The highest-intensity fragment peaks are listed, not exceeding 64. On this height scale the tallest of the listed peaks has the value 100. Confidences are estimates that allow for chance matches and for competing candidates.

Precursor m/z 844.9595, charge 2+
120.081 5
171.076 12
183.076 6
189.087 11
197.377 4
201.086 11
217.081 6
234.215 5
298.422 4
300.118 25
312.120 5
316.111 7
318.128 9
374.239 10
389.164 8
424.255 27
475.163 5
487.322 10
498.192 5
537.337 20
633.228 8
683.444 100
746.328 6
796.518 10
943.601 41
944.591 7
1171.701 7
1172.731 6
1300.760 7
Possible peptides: {"TSEAEDIFIPVLNIK": "99%"}
Modifications: none
Matched intensity: 89%
Backbone bonds with an ion: 10 of 14
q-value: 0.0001
Taxon: Mus musculus
Residues whose order the peaks leave open: T1-S2, P10-V11, N13-K15
Annotated peaks: 120.081 imm F; 171.076 b2-H2O; 183.076 EA-H2O internal; 189.087 b2; 201.086 EA internal; 217.081 SE internal; 300.118 b3-H2O; 316.111 AED internal; 318.128 b3; 374.239 y3; 389.164 b4; 424.255 PVLN internal; 487.322 y4; 537.337 PVLNI internal; 633.228 b6; 683.444 y6; 746.328 b7; 796.518 y7; 943.601 y8; 1171.701 y10; 1300.760 y11

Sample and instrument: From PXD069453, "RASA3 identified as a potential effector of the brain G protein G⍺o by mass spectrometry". Sample: Mus musculus. Conditions of this sample: material: whole brain lysate immunoprecipitate; treatment: anti-Gαo IP, GTPγS; dose: 100 µM nucleotide; extract: gel plug in-gel tryptic digest. Digestion was done with trypsin. Fragmentation: HCD; instrument: Q Exactive Plus.